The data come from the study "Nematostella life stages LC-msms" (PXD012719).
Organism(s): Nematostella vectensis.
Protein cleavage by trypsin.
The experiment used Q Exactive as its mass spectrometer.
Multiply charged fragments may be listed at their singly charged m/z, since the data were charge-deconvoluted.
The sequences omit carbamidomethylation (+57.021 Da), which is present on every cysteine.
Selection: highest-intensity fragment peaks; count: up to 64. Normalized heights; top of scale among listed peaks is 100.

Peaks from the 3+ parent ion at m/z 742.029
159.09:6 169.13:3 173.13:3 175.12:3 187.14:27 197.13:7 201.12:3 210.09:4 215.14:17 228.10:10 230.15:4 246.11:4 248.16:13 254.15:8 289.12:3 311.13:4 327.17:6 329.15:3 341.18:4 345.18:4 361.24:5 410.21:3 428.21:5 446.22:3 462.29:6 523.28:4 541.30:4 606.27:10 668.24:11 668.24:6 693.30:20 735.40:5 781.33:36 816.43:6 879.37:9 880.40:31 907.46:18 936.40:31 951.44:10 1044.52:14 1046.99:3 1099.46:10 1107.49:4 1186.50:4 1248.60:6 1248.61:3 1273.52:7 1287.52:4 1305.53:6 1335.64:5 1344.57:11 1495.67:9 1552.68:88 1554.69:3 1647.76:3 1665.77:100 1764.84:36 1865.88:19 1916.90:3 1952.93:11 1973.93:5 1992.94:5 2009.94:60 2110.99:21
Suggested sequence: LTGSTVLGCSGFHGDCLTLTK
Estimated probability: 0.99
Cleavages seen: 16 of 20
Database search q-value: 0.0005
Measured neutral mass: 2223.065 Da
Stretches of unproven order: G11-F12, G14-D15, C16-L17, T20-K21
Annotated peaks: 173.13 is TV-CO internal, 187.14 is a2, 197.13 is b2-H2O, 201.12 is TV internal, 215.14 is b2, 228.10 is TGS-H2O internal, 230.15 is y2-H2O, 246.11 is TGS internal, 248.16 is y2, 254.15 is b3-H2O, 341.18 is b4-H2O, 345.18 is GSTV internal, 361.24 is y3, 462.29 is y4, 541.30 is b6-H2O, 735.40 is y6, 907.46 is y8, 1044.52 is y9, 1046.99 is y20-H2O²⁺, 1248.61 is y11, 1335.64 is y12, 1495.67 is y13, 1552.68 is y14, 1647.76 is y15-H2O, 1665.77 is y15, 1764.84 is y16, 1865.88 is y17, 1952.93 is y18, 2009.94 is y19, 2110.99 is y20